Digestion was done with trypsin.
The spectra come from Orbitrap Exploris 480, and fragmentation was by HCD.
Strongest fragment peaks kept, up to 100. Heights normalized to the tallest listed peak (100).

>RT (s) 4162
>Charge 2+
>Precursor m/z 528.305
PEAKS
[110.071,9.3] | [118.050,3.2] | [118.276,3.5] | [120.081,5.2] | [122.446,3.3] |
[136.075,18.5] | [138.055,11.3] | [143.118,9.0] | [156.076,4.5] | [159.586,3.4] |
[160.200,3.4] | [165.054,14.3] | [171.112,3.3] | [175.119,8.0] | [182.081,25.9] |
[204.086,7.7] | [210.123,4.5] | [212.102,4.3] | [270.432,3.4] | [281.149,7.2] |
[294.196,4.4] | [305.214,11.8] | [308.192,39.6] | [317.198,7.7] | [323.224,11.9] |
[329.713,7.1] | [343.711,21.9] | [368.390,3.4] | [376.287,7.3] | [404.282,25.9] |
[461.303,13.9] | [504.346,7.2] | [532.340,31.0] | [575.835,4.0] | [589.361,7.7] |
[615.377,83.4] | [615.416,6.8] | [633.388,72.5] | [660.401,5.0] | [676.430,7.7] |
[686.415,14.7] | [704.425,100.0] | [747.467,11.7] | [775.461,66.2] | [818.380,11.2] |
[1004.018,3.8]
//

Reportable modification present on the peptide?
Yes. Modification(s): a TMTpro tag on the N-terminus.

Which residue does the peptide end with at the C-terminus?
It is tyrosine (Y).

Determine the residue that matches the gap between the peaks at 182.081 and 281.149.
With a residue mass of 99.068, valine (V) matches the gap of 99.068.

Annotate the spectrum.
182.081 (y1); 281.149 (y2); 404.282 (b1); 461.303 (b2); 532.340 (b3); 633.388 (b4); 704.425 (b5); 775.461 (b6); 615.377 (b4-H2O); 686.415 (b5-H2O); 376.287 (a1); 504.346 (a3); 676.430 (a5); 747.467 (a6); 143.118 (int(AV-CO)); 171.112 (int(AV)); 136.075 (immonium Y); 305.214 (cleaved tag)

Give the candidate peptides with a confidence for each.
(tmtpro)-VGATAAVY (confidence 99%)

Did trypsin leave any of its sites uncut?
Missed cleavages: none.

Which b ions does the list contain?
b1, b2, b3, b4, b5 and b6.

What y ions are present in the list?
y1 and y2.

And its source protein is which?
Histone H2A.Z (H2AZ1, P0C0S5), residues 47 to 54 (other genes whose proteins hold it: 1).